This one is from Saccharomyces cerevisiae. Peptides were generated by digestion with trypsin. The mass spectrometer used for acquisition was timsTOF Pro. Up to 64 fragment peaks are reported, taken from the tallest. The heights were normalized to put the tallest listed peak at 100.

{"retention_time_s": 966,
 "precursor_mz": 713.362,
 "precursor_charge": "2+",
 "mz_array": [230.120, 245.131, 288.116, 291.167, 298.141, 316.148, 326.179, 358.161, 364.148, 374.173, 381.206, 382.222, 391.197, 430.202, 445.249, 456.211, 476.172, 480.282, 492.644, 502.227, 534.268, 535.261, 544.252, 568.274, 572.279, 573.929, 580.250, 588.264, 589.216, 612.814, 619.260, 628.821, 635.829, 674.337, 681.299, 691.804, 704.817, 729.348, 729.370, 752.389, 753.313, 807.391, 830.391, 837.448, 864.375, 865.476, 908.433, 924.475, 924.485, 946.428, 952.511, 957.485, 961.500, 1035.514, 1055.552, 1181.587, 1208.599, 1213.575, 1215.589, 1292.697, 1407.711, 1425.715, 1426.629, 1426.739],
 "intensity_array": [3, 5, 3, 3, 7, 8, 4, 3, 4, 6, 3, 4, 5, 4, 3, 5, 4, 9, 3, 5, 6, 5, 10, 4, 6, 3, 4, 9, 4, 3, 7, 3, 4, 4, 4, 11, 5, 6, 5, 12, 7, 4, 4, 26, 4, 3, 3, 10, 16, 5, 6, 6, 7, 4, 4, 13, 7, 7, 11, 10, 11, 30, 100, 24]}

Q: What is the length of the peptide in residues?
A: 12 residues.

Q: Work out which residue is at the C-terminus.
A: Lysine [K].

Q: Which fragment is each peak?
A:
- y3, 381.206
- y4, 480.282
- y7, 837.448
- y8, 924.485
- y10, 1181.587
- b2, 245.131
- b3, 374.173
- b4, 502.227
- b8, 946.428
- y9-NH3, 1035.514

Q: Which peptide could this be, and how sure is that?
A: IMEQSPM(+15.99)IVFSK
Conf.: strong

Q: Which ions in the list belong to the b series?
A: b2, b3, b4 and b8.

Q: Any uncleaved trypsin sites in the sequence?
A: There are none.

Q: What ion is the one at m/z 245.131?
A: The peak at m/z 245.131 is b2: the first 2 residues (IM), charge 1+.